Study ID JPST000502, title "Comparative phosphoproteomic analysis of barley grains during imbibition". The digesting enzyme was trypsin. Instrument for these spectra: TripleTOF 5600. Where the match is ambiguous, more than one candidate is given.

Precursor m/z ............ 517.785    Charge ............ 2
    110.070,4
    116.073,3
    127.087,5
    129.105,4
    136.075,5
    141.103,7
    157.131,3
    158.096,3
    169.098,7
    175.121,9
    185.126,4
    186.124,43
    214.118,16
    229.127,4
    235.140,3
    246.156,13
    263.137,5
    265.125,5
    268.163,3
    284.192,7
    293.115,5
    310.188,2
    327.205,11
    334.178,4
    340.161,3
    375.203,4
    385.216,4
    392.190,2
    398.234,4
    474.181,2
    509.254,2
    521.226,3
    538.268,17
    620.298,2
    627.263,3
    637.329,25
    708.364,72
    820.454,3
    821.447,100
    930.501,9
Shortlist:
#1 NVLAVYEAR [almost certain, 99%]
Precursor neutral mass: 1033.555 Da
Stretches of unproven order: N1-V2
What each peak is: 136.075 = imm. Y, 175.121 = y1, 185.126 = int LA, 186.124 = a2, 214.118 = b2, 229.127 = y2-NH3, 246.156 = y2, 263.137 = int VY, 293.115 = int YE, 327.205 = b3, 334.178 = int AVY, 375.203 = y3, 398.234 = b4, 521.226 = y4-NH3, 538.268 = y4, 620.298 = y5-NH3, 637.329 = y5, 708.364 = y6, 821.447 = y7